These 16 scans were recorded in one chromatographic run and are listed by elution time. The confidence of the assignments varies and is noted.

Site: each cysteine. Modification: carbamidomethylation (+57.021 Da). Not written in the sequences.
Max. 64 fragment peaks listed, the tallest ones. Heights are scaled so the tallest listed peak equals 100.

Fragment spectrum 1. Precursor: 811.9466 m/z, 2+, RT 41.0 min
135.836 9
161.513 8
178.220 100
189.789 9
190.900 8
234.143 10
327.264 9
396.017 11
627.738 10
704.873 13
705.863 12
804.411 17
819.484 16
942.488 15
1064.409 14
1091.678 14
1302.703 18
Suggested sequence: VLK(gg)QVHPDTGISSK (90%)
Formula: C70H119N21O23
Monoisotopic mass: 1621.8788 Da
Order not fixed by the main ion series: V1-L2, K3-H6, P7-I11, S13-K14
Peaks accounted for: {"234.14": "y2", "705.86": "y12++", "804.41": "y8", "819.48": "b6", "1302.70": "b11"}

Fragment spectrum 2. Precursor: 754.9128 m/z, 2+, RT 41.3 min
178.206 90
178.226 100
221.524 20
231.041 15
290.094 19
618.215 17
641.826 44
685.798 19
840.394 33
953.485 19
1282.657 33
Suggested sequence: IISK(gg)IENHEGVR (90%)
Formula: C64H109N21O21
Monoisotopic mass: 1507.8107 Da
Order not fixed by the main ion series: S3-K4, E6-R12
Peaks accounted for: {"641.83": "y10++", "840.39": "y7", "953.49": "y8", "1282.66": "y10"}

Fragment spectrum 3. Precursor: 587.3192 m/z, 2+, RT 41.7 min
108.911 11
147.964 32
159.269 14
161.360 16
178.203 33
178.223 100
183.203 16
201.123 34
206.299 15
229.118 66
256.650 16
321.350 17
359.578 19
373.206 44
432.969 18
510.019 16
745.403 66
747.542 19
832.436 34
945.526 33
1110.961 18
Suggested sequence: VELSPMQK(gg)K (70%); or VELSPMQKK(gg) (20%)
Peaks accounted for for the leading candidate: {"201.12": "a2", "229.12": "b2", "373.21": "y5++", "745.40": "y5", "832.44": "y6", "945.53": "y7"}

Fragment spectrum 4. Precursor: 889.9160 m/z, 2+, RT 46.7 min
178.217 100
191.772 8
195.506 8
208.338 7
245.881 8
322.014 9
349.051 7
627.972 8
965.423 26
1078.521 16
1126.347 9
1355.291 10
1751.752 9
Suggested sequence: AGSDGAK(gg)IGNCPFSQR (60%)
Peaks accounted for: {"965.42": "y8", "1078.52": "y9"}

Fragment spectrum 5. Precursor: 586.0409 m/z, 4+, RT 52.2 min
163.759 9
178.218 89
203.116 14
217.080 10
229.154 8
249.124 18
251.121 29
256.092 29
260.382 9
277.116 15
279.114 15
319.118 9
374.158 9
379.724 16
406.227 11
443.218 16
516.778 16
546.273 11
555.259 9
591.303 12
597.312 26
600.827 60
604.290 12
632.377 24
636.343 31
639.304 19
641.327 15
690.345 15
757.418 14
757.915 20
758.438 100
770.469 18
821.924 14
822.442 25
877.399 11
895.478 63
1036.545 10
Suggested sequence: GSEFMFEK(gg)APAHHPAAISTAK (90%)
Formula: C104H157N29O31S
Monoisotopic mass: 2340.1321 Da
Order not fixed by the main ion series: G1-M5, P10-A11, P14-I17, S18-K21
Peaks accounted for: {"217.08": "SE internal", "249.12": "EF-CO internal", "251.12": "FM-CO internal", "256.09": "b3-H2O", "277.12": "EF internal", "279.11": "FM internal", "379.72": "y8++", "406.23": "y4", "516.78": "y10++", "597.31": "y16+++", "600.83": "y12++", "636.34": "y13++", "757.42": "y14++", "757.92": "y14++ M+1", "758.44": "y8", "821.92": "y15++", "895.48": "y16++"}

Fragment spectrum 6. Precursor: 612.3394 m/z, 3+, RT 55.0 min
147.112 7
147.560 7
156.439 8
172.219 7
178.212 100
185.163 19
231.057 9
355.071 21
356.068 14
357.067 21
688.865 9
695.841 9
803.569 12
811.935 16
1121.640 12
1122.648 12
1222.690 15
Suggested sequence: IVNSAQTGSFK(gg)QLTVK (85%)
Formula: C80H135N23O26
Monoisotopic mass: 1833.9949 Da
Order not fixed by the main ion series: I1-V2, N3-Q6, G8-V15
Peaks accounted for: {"147.11": "y1", "185.16": "a2", "811.94": "y14++", "1121.64": "y9", "1122.65": "y9 M+1", "1222.69": "y10"}

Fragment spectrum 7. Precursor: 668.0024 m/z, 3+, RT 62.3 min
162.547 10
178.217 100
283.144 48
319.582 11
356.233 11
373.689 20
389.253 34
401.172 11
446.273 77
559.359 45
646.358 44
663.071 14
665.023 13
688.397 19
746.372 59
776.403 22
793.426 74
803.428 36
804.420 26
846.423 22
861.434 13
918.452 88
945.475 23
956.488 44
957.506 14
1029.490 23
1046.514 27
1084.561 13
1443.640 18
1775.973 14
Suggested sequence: KFLQEFYQDDELGK(gg)K (90%); or KFLQEFYQDDELGKK(gg) (5%)
Formula: C91H136N22O29
Monoisotopic mass: 2000.9844 Da
Order not fixed by the main ion series: K1-L3, Q4-E5, G13-K15
Peaks accounted for for the leading candidate: {"389.25": "b3", "446.27": "y3", "559.36": "y4", "646.36": "b5", "688.40": "y5", "776.40": "b6-NH3", "793.43": "b6", "803.43": "y6", "918.45": "y7", "956.49": "b7", "1029.49": "y8-NH3", "1046.51": "y8", "1084.56": "b8", "1443.64": "b11"}

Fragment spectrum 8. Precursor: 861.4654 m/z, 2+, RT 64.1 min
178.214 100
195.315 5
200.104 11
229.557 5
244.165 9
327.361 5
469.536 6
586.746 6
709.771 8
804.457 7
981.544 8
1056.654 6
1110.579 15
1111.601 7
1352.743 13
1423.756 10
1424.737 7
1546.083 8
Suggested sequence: AQVAK(gg)ESVLQFYPK (90%)
Formula: C79H124N20O23
Monoisotopic mass: 1720.9148 Da
Order not fixed by the main ion series: A1-Q2, S7-Y12, P13-K14
Peaks accounted for: {"200.10": "b2", "244.17": "y2", "981.54": "y8", "1110.58": "y9", "1352.74": "y10", "1423.76": "y11"}

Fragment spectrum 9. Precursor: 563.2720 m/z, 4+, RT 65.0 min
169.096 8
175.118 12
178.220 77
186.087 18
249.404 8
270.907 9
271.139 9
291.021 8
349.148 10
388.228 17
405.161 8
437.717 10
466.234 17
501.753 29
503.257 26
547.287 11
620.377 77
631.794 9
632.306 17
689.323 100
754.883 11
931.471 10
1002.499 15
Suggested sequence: NGDLDEVKDYVAK(gg)GEDVNR (90%)
Formula: C93H148N28O37
Monoisotopic mass: 2249.0560 Da
Order not fixed by the main ion series: N1-V11, V17-N18
Peaks accounted for: {"175.12": "y1", "388.23": "y3", "466.23": "y7++", "501.75": "y8++", "503.26": "y4", "632.31": "y5", "689.32": "y6", "931.47": "y7", "1002.50": "y8"}

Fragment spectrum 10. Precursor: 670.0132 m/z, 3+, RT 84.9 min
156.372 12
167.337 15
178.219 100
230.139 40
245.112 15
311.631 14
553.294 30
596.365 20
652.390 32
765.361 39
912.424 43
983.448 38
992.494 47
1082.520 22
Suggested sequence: SNGAIQK(gg)IVAFENAFER (90%)
Formula: C88H138N26O28
Monoisotopic mass: 2007.0174 Da
Order not fixed by the main ion series: S1-I8, E12-R17
Peaks accounted for: {"765.36": "y6", "912.42": "y7", "983.45": "y8", "1082.52": "y9"}

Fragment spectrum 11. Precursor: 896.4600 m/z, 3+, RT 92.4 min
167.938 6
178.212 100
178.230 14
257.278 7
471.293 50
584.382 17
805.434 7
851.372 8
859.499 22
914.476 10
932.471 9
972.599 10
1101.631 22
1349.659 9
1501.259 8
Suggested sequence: ADGK(gg)IMALGNEDGSIEIFQIPNLK (90%)
Formula: C117H191N31O39S
Monoisotopic mass: 2686.3636 Da
Order not fixed by the main ion series: A1-L8, G9-I15, F18-Q19, P21-K24
Peaks accounted for: {"471.29": "y4", "584.38": "y5", "859.50": "y7", "914.48": "b8", "972.60": "y8", "1101.63": "y9"}

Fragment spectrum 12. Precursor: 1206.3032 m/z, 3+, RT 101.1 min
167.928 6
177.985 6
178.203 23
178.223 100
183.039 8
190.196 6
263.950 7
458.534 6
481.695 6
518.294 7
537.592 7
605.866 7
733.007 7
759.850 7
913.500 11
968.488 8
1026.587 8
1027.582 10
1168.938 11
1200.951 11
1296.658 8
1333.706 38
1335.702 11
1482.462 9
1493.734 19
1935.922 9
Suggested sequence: KLELSDNIISGGLEVLAEK(gg)CPNLTYLNLSGNK (60%)
Peaks accounted for: {"518.29": "y5", "913.50": "b8", "968.49": "y16++", "1026.59": "b9", "1027.58": "b9 M+1", "1333.71": "y12", "1493.73": "y13", "1935.92": "y16"}

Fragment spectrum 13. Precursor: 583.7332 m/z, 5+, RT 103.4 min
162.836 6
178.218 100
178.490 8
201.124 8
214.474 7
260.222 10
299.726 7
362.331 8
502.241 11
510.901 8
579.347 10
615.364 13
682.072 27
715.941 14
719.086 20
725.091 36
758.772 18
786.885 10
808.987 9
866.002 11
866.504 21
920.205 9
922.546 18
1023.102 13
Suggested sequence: AAIGCGIVESILNWVKFKAQVQLNKK (60%)
Peaks accounted for: {"615.36": "y15+++", "682.07": "y17+++", "715.94": "y12++", "725.09": "y18+++", "808.99": "y13++", "866.00": "y14++", "866.50": "y14++ M+1", "922.55": "y15++"}

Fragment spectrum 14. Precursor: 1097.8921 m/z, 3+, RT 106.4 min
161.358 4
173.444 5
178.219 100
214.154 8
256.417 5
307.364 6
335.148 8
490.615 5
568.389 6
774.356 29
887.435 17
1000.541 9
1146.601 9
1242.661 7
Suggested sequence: QILVGDIGDTVEDPYTSFVK(gg)LLPLNDCR (60%)
Peaks accounted for: {"214.15": "a2", "335.15": "y2", "774.36": "y6", "887.44": "y7", "1000.54": "y8", "1242.66": "y9"}

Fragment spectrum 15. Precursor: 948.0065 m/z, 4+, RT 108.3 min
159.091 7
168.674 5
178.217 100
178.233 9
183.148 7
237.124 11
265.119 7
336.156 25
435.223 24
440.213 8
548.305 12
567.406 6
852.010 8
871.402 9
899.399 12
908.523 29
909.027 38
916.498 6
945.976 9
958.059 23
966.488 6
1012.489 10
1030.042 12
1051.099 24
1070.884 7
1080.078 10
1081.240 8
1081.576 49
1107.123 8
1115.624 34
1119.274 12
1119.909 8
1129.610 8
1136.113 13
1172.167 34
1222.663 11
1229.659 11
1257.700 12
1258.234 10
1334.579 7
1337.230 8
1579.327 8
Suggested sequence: TYAVIPLNDECGIIEWVNNTAGLRPILTKLYK(gg) (55%); or TYAVIPLNDECGIIEWVNNTAGLRPILTK(gg)LYK (35%)
Peaks accounted for for the leading candidate: {"159.09": "Imm-W", "237.12": "a2", "265.12": "b2", "336.16": "b3", "435.22": "b4", "440.21": "PLND internal", "548.31": "b5", "908.52": "y15++", "909.03": "y15++ M+1", "958.06": "y16++", "1051.10": "y17++", "1081.24": "y27+++", "1115.62": "y18++", "1172.17": "y19++", "1337.23": "y22++"}

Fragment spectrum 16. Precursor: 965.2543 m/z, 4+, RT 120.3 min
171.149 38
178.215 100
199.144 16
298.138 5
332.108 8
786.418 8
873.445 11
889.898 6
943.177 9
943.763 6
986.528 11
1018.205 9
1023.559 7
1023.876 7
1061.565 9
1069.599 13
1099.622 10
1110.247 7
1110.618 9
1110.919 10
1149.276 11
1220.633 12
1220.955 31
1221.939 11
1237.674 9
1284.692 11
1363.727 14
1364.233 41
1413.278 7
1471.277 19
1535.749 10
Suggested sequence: VVSEDFLQDVSASTK(gg)SLQELFLAHILSPWGAEVK (90%)
Formula: C175H273N43O55
Monoisotopic mass: 3856.9887 Da
Order not fixed by the main ion series: S3-D5, F6-L7, Q8-D9, S11-A12, S13-K15, S16-H24, P28-K34
Peaks accounted for: {"171.15": "a2", "199.14": "b2", "332.11": "SED internal", "786.42": "y7", "873.45": "y8", "986.53": "y9", "1023.56": "y27+++", "1069.60": "y19++", "1099.62": "y10", "1110.25": "y29+++", "1220.63": "y32+++", "1284.69": "y22++", "1363.73": "y24++", "1364.23": "y24++ M+1", "1413.28": "y25++"}

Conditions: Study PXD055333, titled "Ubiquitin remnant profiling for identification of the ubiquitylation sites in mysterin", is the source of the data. Sample species: Homo sapiens. Recorded for this sample: strain: HEK293T; material: cells; genotype: mysterin RING finger mutant (H4014N) overexpression; extract: K-ε-GG ubiquitin remnant peptide enrichment. Protease: trypsin. Fragmentation was carried out by HCD, with Orbitrap Fusion Lumos as the instrument.